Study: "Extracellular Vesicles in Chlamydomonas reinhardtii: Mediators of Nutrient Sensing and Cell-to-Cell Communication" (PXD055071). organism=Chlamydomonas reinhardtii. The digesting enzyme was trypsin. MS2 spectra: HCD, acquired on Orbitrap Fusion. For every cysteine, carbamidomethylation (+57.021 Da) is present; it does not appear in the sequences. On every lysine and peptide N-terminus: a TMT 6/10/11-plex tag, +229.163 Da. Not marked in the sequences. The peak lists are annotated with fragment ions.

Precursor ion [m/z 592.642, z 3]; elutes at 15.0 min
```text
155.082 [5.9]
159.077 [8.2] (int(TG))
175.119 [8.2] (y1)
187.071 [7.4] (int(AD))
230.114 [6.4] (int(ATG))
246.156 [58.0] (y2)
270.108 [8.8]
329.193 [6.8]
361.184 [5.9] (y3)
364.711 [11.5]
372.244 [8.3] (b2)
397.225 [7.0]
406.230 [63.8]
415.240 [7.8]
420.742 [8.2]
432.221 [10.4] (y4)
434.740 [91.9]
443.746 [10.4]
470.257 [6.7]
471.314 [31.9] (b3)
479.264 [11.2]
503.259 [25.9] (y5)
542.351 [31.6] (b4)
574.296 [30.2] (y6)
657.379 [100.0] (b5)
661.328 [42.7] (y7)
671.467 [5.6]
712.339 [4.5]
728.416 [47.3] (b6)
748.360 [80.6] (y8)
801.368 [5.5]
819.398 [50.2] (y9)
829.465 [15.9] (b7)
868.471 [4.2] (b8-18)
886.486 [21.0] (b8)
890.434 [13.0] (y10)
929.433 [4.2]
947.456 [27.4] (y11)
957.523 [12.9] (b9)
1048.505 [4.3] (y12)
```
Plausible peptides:
* AAVADATGAASSAAADAR [0.99]
PTMs: only the fixed ones
Elemental formula: C69[13C]4H123N22[15N]O28
Calculated mass: 1774.9012 Da
Intensity explained: 72%
Bond coverage: 16 of 17
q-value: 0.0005
Protein match: Uncharacterized protein (CHLRE_06g263250v5, A0A2K3DMT2)
Protein's organism: Chlamydomonas reinhardtii